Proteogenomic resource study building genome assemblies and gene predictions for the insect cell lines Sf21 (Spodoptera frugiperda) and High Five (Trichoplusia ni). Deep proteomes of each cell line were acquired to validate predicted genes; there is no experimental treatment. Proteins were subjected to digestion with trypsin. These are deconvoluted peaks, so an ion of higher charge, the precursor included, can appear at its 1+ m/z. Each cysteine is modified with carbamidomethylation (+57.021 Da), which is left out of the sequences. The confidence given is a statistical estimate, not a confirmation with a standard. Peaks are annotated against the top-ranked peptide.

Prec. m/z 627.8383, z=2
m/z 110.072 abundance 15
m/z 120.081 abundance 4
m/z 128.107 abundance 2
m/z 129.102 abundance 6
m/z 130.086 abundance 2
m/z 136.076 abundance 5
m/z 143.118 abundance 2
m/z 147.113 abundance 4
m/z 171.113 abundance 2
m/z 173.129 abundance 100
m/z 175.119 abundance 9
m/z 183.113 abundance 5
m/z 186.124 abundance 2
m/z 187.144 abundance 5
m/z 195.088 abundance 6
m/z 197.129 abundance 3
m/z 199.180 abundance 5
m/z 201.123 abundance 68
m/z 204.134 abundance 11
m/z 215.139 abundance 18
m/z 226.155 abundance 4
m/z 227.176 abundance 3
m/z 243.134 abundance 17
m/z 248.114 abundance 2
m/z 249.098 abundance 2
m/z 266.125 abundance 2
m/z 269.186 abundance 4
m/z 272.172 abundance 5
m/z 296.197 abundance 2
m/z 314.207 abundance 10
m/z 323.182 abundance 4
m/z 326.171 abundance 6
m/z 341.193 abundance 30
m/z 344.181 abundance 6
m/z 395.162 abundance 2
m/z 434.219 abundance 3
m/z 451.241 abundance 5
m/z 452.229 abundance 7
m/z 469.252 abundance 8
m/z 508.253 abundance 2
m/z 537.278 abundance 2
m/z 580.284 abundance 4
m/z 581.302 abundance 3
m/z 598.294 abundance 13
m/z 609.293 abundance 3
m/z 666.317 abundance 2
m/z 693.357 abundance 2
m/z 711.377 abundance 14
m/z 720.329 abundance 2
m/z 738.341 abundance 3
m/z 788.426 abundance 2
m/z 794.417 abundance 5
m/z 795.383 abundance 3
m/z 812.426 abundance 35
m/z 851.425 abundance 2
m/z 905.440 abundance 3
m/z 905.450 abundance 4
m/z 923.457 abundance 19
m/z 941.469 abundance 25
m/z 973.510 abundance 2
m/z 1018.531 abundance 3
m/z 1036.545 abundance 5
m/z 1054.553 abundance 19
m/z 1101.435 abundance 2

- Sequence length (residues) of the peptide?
  Length: 11 residues.

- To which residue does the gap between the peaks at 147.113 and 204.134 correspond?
  It works out to 57.021, which fits glycine (G) (residue mass 57.021).

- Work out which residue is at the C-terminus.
  Lysine, K.

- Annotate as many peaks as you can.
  [(147.113, "y1"), (204.134, "y2"), (341.193, "y3"), (469.252, "y4"), (598.294, "y5"), (711.377, "y6"), (812.426, "y7"), (941.469, "y8"), (1054.553, "y9"), (201.123, "b2"), (314.207, "b3"), (129.102, "y1-H2O"), (130.086, "y1-NH3"), (186.124, "y2-H2O"), (323.182, "y3-H2O"), (451.241, "y4-H2O"), (452.229, "y4-NH3"), (580.284, "y5-H2O"), (794.417, "y7-H2O"), (923.457, "y8-H2O"), (1036.545, "y9-H2O"), (183.113, "b2-H2O"), (296.197, "b3-H2O"), (173.129, "a2"), (187.144, "int(TL-CO)"), (195.088, "int(HG)"), (197.129, "int(TL-H2O)"), (199.180, "int(LL-CO)"), (215.139, "int(TL)"), (227.176, "int(LL)"), (243.134, "int(LE)"), (266.125, "int(QH)"), (326.171, "int(LET-H2O)"), (344.181, "int(LET)"), (508.253, "int(LEQH)"), (110.072, "H immonium")]

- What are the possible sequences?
  - SLLETLEQHGK (prob. 99%)

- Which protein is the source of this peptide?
  Chromodomain Y-like protein (LOC118281732, A0A9R0DKR2, Spodoptera frugiperda), residues 772 to 782; the same sequence is also encoded elsewhere (other genes: 1).